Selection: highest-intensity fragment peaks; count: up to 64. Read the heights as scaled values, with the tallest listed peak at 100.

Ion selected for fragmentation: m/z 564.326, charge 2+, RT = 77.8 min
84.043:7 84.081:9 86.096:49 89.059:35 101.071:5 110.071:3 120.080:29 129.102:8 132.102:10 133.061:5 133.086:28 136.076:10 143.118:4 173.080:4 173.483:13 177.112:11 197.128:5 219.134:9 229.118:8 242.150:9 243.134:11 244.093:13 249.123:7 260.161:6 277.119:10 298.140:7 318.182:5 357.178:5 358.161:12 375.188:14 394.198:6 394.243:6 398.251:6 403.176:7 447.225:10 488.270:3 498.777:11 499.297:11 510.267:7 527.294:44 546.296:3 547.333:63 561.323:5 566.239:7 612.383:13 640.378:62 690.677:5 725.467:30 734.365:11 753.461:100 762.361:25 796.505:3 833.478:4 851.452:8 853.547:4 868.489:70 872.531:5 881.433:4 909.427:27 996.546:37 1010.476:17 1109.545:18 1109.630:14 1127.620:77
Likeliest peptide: RLQELIDQL (confident)
Elemental formula: C49H86N14O16
Cleavages seen: 6 of 8
Observed mass: 1126.637 Da
Residues the ladder does not order: R1-Q3
Fragment annotation: 84.04 = immonium E-H2O | 86.10 = immonium L/I | 101.07 = immonium Q | 132.10 = y1 | 229.12 = internal-ID | 242.15 = y2-H2O | 243.13 = y2-NH3 | 244.09 = internal-DQ | 260.16 = y2 | 357.18 = y3-H2O | 358.16 = y3-NH3 | 375.19 = y3 | 398.25 = b3 | 488.27 = y4 | 498.78 = b8(2+) | 499.30 = a4 | 510.27 = b4-NH3 | 527.29 = b4 | 612.38 = a5 | 640.38 = b5 | 725.47 = a6 | 753.46 = b6 | 868.49 = b7 | 996.55 = b8

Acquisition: Sample source (organism): Homo sapiens. Recorded for this sample: run type: fraction series; strain: SK-N-MC expressing HLA-A*02:01; material: cells; health: Ewing sarcoma; treatment: untreated; extract: HLA class I peptides (bb7.2 immunoprecipitation); fraction: 7. These peptides were analyzed without prior protease digestion. Instrument: Orbitrap Fusion.